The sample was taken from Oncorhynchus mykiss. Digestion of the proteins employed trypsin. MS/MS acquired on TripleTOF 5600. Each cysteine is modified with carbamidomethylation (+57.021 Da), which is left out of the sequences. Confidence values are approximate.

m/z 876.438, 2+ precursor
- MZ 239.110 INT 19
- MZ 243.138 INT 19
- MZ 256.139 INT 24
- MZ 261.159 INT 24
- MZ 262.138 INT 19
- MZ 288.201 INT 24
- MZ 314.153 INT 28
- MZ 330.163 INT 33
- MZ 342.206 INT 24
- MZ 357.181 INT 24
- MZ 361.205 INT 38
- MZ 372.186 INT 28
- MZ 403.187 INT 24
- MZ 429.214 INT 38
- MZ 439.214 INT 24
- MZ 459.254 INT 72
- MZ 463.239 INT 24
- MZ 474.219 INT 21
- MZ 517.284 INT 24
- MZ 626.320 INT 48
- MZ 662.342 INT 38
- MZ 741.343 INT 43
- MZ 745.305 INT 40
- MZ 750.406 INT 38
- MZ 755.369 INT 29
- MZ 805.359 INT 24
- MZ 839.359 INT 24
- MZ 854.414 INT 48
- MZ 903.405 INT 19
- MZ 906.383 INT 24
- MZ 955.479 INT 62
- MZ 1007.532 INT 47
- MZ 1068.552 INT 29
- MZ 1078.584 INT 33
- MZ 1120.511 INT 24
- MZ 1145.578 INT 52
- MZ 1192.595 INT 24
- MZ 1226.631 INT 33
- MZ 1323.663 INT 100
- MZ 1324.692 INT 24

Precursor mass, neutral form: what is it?
1750.861 Da [(m/z − 1.00728) × 2].

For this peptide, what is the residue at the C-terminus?
The residue is lysine (K).

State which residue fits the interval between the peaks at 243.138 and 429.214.
Delta = 186.076; match: tryptophan (W) (residue mass 186.079).

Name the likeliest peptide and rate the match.
LEWPSALTIDYTTNK
Confidence: 90%
Close rivals: none found

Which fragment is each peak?
b2	243.138
y2	261.159
b3	429.214
y5	626.320
y12^2	662.342
y6	741.343
y13^2	755.369
y7	854.414
y8	955.479
y9	1068.552
y11	1226.631
y12	1323.663

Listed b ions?
b2 and b3.

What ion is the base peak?
For m/z 1323.663, the assignment is y12: the last 12 residues (PSALTIDYTTNK), charge 1+.

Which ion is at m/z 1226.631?
m/z 1226.631: y11, the last 11 residues (SALTIDYTTNK), charge 1+.